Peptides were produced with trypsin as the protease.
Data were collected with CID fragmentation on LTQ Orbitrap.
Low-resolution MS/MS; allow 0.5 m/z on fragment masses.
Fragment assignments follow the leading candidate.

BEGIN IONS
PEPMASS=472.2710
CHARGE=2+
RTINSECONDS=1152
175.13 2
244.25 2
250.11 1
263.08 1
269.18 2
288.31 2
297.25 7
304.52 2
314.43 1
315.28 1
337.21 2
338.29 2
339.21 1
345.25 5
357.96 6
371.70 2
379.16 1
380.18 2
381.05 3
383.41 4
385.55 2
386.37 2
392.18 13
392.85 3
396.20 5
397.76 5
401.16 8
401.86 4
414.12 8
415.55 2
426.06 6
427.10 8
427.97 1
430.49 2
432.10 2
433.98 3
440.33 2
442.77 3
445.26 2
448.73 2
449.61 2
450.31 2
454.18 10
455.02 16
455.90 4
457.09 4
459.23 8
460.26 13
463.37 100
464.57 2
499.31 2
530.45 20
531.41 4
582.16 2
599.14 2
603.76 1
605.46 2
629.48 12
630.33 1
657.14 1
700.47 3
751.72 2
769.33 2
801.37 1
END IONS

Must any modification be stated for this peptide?
No, there is none to report.

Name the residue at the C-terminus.
R, that is, arginine.

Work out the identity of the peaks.
288.31 y2; 345.25 y3; 459.23 y4; 530.45 y5; 629.48 y6; 700.47 y7; 401.16 y8^2; 244.25 b3; 414.12 b5; 769.33 b9; 392.18 y8-H2O^2; 297.25 b4-H2O; 396.20 b5-H2O; 463.37 p-H2O^2; 531.41 y5 iso1; 630.33 y6 iso1

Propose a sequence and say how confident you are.
#1 AATAVANGLR: 0.99

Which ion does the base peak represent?
At m/z 463.37 the ion is p-H2O^2, which denotes the whole peptide after loss of water.

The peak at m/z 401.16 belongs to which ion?
m/z 401.16 is due to y8^2, that is, the last 8 residues (TAVANGLR), charge 2+.

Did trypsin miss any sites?
Zero.

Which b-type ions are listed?
b3, b5 and b9.